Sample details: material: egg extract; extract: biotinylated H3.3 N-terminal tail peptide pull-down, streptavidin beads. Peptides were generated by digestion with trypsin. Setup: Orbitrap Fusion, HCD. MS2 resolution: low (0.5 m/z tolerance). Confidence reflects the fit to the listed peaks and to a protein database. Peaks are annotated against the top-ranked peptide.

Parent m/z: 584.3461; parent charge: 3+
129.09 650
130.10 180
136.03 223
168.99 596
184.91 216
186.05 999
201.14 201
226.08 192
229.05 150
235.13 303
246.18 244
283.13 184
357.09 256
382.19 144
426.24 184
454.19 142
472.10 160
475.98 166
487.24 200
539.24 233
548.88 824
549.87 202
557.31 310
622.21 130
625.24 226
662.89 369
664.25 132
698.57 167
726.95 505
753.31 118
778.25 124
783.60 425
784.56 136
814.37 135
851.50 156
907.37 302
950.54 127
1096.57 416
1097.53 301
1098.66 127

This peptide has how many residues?
17 residues in total.

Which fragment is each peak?
y1-H2O = 129.09, b2-NH3 = 168.99, b2 = 186.05, y2-NH3 = 229.05, y2 = 246.18, y8 2+ = 472.10, y4 = 487.24, y10 2+ = 548.88, y12 2+ = 662.89, y13 2+ = 698.57, y14 2+ = 726.95, b15 2+ = 753.31, y15 2+ = 783.60, y7 = 814.37, y10 = 1096.57, y10 M+1 = 1097.53

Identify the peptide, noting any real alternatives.
GQIGAPMPGKVIDIKVK, probability 99%

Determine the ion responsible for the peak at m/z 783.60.
m/z 783.60 is identified as y15 2+, representing the last 15 residues (IGAPMPGKVIDIKVK), charge 2+.

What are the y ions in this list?
y2, y4, y7, y8, y10, y12, y13, y14 and y15.

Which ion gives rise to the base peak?
The peak at m/z 186.05 comes from b2, that is, the first 2 residues (GQ), charge 1+.

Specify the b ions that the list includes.
b2 and b15.